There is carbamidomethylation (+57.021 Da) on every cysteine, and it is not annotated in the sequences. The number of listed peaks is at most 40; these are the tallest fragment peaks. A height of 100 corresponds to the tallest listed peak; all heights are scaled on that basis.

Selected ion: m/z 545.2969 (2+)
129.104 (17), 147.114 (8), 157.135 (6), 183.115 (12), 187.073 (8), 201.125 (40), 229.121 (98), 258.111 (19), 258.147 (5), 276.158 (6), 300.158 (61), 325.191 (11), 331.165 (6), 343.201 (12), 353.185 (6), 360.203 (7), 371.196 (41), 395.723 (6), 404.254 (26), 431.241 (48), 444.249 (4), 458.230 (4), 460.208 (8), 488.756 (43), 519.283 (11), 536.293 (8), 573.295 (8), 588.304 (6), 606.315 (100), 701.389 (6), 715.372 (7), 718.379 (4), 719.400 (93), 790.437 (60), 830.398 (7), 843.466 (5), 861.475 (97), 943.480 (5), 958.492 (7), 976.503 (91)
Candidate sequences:
1) IDAAISDKEK (high)
Modifications: none
Calculated mass: 1088.5714 Da
Bond coverage: 9 of 9
From protein: Stromelysin-1 (MMP3, P08254)
Residues: 388-397
Organism: Homo sapiens
Order not shown by the fragments: none
Peak assignments:
y1-H2O: 129.104
y1: 147.114
int DA: 187.073
a2: 201.125
b2: 229.121
int DAA: 258.111
y2-H2O: 258.147
y2: 276.158
b3: 300.158
int SDK: 331.165
a4: 343.201
b4-H2O: 353.185
y6++: 360.203
b4: 371.196
y7++: 395.723
y3: 404.254
y8++: 431.241
int ISDK: 444.249
int SDKE: 460.208
y9++: 488.756
y4: 519.283
prec-H2O++: 536.293
y5-H2O: 588.304
y5: 606.315
y6-H2O: 701.389
y6: 719.400
y7: 790.437
y8-H2O: 843.466
y8: 861.475
b9: 943.480
y9-H2O: 958.492
y9: 976.503

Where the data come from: The sample analysed here came from Homo sapiens. Digested with trypsin. Spectra were acquired by HCD fragmentation.